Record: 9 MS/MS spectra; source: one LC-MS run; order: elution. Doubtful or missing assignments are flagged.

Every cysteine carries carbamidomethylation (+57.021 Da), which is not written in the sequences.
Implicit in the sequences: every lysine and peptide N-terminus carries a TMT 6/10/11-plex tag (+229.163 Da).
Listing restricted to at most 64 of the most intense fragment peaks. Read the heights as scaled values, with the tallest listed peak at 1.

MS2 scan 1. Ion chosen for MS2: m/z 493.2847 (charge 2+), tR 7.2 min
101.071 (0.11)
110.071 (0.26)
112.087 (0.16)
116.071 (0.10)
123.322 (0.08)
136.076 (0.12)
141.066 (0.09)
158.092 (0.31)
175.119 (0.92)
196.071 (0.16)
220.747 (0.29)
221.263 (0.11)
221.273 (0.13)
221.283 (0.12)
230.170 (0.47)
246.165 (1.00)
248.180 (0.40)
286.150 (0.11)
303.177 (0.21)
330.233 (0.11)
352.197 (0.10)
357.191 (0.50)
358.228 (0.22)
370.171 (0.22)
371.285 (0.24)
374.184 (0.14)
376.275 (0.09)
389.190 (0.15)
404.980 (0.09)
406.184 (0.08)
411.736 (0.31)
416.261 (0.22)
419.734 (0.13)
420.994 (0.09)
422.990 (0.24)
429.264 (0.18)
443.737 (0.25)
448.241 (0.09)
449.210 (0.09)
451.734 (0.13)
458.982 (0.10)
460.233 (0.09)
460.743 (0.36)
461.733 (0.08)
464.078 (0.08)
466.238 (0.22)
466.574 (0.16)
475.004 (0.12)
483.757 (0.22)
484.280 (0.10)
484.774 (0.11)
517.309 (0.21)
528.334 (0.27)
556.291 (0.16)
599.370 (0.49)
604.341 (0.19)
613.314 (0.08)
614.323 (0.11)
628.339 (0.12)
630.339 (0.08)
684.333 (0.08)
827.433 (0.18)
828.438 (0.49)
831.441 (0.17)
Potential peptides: none found

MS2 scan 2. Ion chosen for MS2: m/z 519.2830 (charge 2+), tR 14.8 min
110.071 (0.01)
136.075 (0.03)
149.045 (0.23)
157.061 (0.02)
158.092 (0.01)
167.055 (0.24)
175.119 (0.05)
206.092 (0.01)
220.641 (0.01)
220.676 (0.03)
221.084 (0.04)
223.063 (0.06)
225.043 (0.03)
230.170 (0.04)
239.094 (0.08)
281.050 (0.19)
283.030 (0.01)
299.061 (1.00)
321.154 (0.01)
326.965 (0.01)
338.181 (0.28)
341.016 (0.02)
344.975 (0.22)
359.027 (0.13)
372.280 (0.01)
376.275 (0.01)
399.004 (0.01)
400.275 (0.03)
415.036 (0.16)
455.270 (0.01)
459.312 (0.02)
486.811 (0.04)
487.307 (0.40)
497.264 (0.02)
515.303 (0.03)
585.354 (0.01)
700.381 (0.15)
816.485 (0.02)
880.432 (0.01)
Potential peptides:
#1 GIANDYR (0.65)
#2 none of these (0.35)
Fragment matches: imm(Y) (136.075); y1-NH3+ (158.092); y1+ (175.119); cleaved tag (230.170); y2-NH3+ (321.154); y2+ (338.181); a2+ (372.280); b2+ (400.275); b4+ (585.354); b5+ (700.381)

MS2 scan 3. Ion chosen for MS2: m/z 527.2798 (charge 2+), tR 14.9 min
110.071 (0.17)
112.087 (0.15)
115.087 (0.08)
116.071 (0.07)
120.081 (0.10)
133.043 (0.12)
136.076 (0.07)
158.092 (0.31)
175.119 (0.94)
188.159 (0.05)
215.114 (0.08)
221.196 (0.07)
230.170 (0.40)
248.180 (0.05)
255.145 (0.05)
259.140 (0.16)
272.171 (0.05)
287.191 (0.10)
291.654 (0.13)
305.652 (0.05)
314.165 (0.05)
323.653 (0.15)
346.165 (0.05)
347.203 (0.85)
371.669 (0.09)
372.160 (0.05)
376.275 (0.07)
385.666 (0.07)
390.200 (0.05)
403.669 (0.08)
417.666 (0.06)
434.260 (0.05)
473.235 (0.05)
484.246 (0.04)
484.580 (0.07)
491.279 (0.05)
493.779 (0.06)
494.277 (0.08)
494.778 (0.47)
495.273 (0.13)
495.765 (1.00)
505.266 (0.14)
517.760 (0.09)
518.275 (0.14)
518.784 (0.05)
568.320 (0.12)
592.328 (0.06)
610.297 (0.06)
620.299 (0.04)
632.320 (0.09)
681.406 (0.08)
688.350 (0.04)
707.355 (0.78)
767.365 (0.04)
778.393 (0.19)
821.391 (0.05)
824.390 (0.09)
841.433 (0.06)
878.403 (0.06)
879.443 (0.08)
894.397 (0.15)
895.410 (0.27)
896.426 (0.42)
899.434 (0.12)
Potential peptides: none found

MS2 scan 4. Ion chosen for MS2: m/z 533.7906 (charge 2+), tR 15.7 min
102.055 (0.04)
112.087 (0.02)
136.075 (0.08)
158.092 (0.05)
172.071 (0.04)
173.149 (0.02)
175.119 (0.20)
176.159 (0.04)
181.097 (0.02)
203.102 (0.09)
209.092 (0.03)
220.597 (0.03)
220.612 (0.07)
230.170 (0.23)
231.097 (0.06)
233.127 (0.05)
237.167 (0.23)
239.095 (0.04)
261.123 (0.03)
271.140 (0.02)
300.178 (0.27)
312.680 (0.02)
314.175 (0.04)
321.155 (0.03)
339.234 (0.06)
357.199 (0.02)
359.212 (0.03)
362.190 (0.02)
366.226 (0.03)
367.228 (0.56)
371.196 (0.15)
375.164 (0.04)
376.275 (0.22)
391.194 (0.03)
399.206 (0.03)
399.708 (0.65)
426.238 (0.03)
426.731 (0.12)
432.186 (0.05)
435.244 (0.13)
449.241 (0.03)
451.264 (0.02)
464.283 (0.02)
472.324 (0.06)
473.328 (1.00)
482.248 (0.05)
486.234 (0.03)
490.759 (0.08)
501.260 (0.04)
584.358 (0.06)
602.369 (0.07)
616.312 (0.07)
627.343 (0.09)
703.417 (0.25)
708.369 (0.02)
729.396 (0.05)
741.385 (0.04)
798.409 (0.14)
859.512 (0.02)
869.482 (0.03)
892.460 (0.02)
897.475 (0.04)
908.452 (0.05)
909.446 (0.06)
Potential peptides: unknown

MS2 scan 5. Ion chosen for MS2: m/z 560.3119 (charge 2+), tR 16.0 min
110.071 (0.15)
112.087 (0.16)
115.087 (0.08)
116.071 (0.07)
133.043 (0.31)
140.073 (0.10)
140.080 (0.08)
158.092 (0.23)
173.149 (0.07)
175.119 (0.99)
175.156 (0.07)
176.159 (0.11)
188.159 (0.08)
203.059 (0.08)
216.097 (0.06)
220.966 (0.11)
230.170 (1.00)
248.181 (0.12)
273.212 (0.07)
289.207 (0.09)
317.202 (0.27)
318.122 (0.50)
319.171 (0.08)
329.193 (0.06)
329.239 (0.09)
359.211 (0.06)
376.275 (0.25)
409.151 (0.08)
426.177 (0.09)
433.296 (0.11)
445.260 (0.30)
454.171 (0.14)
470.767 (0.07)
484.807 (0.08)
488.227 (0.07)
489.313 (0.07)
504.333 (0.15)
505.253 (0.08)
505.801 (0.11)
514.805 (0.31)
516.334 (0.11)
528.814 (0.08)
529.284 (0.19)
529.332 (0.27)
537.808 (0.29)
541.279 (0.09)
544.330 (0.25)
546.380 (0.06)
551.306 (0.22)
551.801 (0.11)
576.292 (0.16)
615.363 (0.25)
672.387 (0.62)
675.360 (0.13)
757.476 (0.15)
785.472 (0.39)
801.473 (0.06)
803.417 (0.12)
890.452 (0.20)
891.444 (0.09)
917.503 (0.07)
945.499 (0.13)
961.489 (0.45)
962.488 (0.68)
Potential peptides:
#1 SLNAGWSR (0.65)
#2 none of these (0.35)
Fragment matches: imm(R-NH3) (112.087); y1-NH3+ (158.092); y1+ (175.119); cleaved tag (230.170); a1+ (289.207); b1+ (317.202); y4-NH3+ (488.227); y4+ (505.253); a3+ (516.334); b3+ (544.330); parent-H2O++ (551.306); parent-NH3++ (551.801); y5+ (576.292); b4+ (615.363); b5+ (672.387); y7+ (803.417); a7+ (917.503); b7+ (945.499)

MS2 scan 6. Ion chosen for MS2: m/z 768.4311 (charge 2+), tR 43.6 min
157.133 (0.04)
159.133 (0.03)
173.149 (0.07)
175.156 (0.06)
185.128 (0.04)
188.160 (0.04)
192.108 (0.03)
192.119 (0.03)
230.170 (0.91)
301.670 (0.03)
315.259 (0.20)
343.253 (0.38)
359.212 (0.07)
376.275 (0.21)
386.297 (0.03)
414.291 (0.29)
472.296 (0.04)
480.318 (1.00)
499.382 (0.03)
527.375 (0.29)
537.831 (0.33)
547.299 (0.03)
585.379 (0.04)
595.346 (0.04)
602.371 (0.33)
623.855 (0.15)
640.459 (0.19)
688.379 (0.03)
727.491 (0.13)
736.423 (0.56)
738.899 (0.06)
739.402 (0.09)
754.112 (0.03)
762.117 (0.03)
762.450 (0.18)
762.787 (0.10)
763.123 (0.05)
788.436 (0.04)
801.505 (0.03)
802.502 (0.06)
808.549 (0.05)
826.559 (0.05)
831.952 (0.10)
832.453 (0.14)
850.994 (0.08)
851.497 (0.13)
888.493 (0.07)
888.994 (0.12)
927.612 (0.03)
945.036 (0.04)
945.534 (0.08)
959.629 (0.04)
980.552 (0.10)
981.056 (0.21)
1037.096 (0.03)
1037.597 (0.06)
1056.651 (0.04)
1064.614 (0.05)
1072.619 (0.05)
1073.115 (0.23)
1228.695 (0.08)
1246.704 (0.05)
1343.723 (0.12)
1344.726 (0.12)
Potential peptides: none found
A peptide near this m/z would explain some peaks: IALLSVTEGDDKPEK/3 at m/z 768.12, with y1+ (376.275); b2+ (414.291); b3+ (527.375); y3+ (602.371); b4+ (640.459); b5+ (727.491); b6+ (826.559); b7+ (927.612); y4+ (959.629); b8+ (1056.651); b10+ (1228.695); y7+ (1246.704); b11+ (1343.723)

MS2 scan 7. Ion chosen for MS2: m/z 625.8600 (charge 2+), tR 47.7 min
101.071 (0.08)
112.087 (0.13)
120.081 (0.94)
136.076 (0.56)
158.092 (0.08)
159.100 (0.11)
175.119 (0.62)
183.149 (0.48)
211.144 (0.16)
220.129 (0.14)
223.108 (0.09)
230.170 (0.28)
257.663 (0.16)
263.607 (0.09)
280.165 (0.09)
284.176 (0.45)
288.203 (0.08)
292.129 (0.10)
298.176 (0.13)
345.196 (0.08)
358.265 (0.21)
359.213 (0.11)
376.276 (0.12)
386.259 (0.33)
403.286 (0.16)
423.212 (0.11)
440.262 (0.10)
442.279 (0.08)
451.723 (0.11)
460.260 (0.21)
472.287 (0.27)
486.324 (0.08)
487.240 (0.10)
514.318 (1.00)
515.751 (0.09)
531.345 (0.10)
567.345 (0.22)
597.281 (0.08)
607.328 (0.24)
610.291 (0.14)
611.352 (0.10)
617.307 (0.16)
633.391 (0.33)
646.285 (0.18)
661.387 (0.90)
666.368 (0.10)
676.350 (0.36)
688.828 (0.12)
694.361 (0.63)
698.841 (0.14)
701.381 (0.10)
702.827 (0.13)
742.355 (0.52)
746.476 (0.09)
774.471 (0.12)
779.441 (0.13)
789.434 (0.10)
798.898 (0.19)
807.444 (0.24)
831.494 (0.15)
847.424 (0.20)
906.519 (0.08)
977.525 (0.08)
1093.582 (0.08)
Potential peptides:
#1 DGLWYLVR (0.45)
#2 none of these (0.55)
Fragment matches: imm(R-NH3) (112.087); imm(Y) (136.076); y1-NH3+ (158.092); y1+ (175.119); cleaved tag (230.170); b1+ (345.196); b4+ (701.381); y7+ (906.519); b6+ (977.525)

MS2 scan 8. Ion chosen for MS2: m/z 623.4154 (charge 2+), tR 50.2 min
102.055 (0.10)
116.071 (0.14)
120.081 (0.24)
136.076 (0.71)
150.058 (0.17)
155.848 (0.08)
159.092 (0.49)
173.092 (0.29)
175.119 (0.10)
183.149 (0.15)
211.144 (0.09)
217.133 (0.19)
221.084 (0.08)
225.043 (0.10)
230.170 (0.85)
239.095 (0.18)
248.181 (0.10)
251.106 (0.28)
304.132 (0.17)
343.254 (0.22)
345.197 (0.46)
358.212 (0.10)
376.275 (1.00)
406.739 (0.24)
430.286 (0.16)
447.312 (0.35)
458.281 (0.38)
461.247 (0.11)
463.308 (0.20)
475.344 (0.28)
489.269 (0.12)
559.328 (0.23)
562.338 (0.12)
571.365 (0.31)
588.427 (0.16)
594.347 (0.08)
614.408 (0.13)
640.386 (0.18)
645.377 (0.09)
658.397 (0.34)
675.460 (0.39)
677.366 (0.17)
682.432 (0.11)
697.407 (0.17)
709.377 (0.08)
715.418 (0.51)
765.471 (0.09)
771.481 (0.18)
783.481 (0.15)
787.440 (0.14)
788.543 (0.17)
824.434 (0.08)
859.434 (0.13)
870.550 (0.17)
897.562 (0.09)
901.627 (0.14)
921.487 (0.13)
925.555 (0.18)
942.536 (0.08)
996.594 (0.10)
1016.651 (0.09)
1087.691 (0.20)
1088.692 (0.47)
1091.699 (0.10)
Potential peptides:
#1 DLLTVVK (0.60)
#2 DLLLSVK (0.10)
#3 none of these (0.30)
Another sequence also explains some of the peaks.
Fragment matches, assuming the first: cleaved tag (230.170); b1+ (345.197); y1+ (376.275); a2+ (430.286); b2+ (458.281); y2+ (475.344); b3+ (571.365); parent-H2O++ (614.408); y4+ (675.460); b5+ (771.481); y5+ (788.543); b6+ (870.550); y6+ (901.627)

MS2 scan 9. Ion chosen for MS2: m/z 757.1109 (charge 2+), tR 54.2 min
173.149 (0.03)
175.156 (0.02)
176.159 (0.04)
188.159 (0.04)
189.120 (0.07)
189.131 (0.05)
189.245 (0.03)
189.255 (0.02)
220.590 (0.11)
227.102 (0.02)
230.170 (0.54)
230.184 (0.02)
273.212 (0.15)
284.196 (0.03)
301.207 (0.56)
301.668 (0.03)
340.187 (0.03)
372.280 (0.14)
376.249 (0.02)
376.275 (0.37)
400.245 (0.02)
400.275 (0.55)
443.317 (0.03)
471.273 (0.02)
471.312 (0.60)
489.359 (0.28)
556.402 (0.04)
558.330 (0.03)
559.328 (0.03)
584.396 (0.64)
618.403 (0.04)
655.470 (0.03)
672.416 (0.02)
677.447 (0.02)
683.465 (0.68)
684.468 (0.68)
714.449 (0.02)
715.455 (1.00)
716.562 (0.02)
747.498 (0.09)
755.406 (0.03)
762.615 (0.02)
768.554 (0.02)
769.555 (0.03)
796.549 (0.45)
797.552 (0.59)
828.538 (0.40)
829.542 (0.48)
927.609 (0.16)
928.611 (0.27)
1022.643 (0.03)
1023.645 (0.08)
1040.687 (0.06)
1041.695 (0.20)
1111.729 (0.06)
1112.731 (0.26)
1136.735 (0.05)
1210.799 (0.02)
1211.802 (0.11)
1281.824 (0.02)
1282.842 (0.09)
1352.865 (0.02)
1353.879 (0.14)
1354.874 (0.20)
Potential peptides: no peptide assigned
A peptide near this m/z would explain some peaks: AVALVLPELK/2 at m/z 756.00, with y1+ (376.275); b2+ (400.275); b3+ (471.312); y2+ (489.359); b4+ (584.396); y3+ (618.403); b5+ (683.465); y4+ (715.455); b6+ (796.549); y5+ (828.538); y6+ (927.609); b8+ (1022.643); y7+ (1040.687); y8+ (1111.729); y9+ (1210.799)

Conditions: Source species: Oceanidesulfovibrio marinus. The sample: run type: fraction series; strain: CS1; material: cells. Digested with trypsin. Acquisition: HCD on Q Exactive Plus.